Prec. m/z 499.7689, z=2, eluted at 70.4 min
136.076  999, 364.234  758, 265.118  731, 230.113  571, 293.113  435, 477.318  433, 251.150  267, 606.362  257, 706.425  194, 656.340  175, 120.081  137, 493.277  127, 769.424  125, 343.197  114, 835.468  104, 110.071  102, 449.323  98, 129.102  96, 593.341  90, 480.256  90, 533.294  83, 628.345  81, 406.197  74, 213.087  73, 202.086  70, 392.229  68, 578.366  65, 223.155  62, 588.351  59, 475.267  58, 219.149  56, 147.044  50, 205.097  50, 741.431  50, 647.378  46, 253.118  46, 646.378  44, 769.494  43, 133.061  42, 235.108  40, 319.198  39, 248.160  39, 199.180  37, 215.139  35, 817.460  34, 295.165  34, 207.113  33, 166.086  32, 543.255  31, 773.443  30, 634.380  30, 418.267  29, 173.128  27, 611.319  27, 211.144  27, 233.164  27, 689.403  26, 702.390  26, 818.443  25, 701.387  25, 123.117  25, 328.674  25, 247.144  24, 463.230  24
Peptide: YEILHLPN
Conf.: 99%
Modifications: none; Formula: C47H71N11O13; Theoretical neutral mass: 997.5233 Da; Cleavages seen: 7 of 7; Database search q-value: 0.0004; Species: Staphylococcus aureus; Order taken from the database: none
Peaks accounted for: 110.071 (immonium H), 133.061 (y1), 136.076 (immonium Y), 211.144 (internal-LP), 213.087 (y2-17), 223.155 (internal-LH-28), 230.113 (y2), 251.150 (internal-LH), 265.118 (a2), 293.113 (b2), 328.674 (b5^2+), 343.197 (y3), 364.234 (internal-ILH), 406.197 (b3), 463.230 (y4-17), 477.318 (internal-ILHL), 480.256 (y4), 493.277 (internal-EILH), 593.341 (y5), 628.345 (a5), 656.340 (b5), 689.403 (y6-17), 706.425 (y6), 741.431 (a6), 769.424 (b6), 817.460 (y7-18), 818.443 (y7-17), 835.468 (y7)
Probable co-eluting peptide: SKTLGVDFIDVATK, charge 3, m/z 498.61; its peaks: 248.160 (y2), 319.198 (y3), 418.267 (y4), 533.294 (y5), 646.378 (y6), 701.387 (b7)

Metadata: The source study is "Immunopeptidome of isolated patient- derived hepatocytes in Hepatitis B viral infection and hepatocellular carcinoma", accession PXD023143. Species: Homo sapiens. Sample details: extract: HLA-I bound peptides (immunoprecipitation). Enzyme field: none; sample not digested. Precursors were fragmented using HCD; instrument: Orbitrap Fusion Lumos.